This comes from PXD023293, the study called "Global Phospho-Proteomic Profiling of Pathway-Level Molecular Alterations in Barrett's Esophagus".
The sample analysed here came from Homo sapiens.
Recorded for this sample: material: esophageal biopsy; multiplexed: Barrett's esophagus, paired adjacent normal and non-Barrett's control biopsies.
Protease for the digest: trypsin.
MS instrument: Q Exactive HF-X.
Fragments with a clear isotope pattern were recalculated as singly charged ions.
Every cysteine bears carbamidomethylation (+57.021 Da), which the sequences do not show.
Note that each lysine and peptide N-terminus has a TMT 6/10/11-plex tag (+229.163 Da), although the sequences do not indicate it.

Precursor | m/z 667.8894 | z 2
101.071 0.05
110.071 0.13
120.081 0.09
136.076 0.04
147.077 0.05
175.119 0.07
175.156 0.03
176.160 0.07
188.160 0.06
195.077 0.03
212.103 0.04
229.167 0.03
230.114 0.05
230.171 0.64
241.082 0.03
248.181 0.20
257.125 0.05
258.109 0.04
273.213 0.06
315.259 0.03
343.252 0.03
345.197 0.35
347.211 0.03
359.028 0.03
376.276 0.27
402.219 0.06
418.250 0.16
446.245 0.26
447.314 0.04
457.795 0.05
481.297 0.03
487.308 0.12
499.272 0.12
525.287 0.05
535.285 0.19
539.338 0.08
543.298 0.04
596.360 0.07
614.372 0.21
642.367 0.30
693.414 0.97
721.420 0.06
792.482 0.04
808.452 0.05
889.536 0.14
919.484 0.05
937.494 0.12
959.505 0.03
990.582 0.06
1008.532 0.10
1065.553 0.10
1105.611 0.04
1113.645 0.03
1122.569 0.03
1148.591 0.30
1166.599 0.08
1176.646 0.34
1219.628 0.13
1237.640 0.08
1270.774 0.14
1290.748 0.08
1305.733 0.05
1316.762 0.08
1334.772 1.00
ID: DTPVPGYK, probability 0.99
Modified residues: only the fixed ones | Theoretical neutral mass: 1333.7647 Da | Precursor mass error: -0.4 ppm | Matched intensity: 57% | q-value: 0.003 | Observed mass: 1333.764 Da | Peptide ends: one end was not made by the enzyme | Stretches of unproven order: none
Marked peaks: 136.076 Imm-Y, 230.171 cleaved tag, 345.197 b1, 347.211 y4++, 376.276 y1, 418.250 a2, 446.245 b2, 525.287 b3-H2O, 539.338 y2, 543.298 b3, 596.360 y3, 614.372 a4, 642.367 b4, 693.414 y4, 792.482 y5, 889.536 y6, 959.505 b7, 990.582 y7, 1334.772 parent